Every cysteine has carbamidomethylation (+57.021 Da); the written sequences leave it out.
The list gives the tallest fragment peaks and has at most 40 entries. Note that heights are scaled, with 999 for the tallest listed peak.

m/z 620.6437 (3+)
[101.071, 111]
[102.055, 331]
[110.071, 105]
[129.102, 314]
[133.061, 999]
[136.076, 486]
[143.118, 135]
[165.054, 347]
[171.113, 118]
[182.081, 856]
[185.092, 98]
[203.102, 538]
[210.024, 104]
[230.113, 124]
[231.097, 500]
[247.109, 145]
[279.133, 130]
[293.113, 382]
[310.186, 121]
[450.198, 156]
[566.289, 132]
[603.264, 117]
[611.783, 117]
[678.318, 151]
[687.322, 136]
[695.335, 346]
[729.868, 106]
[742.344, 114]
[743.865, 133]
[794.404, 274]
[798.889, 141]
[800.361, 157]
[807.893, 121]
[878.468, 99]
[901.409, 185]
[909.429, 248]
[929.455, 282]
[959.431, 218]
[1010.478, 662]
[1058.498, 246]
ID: NDSQRQATKDAGTIAGLN
Conf.: 90%
Mods: none | Calculated monoisotopic mass: 1858.9133 Da | Error: -2.2 ppm | Matched intensity: 22% | Termini: one end was not made by the enzyme | Order not shown by the fragments: N1-A7, K9-T13, A15-G16
Interpreted peaks:
- imm(Q), 101.071
- y(1), 133.061
- int. AGT, 230.113
- b(13)-H2O++, 678.318
- b(13)++, 687.322
- b(14)++, 743.865
- b(16)-H2O++, 798.889
- b(7), 800.361
- b(16)++, 807.893
- b(8), 901.409

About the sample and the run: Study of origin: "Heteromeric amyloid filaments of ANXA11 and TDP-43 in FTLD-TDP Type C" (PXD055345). The sample material stems from Homo sapiens. Conditions of this sample: material: prefrontal cortex, sarkosyl-insoluble filament extract; clinical group: FTLD-TDP type C; extract: sarkosyl-insoluble, chymotrypsin digest; fraction: 1. The sample was digested using chymotrypsin. Spectra were recorded on Q Exactive Plus using HCD fragmentation.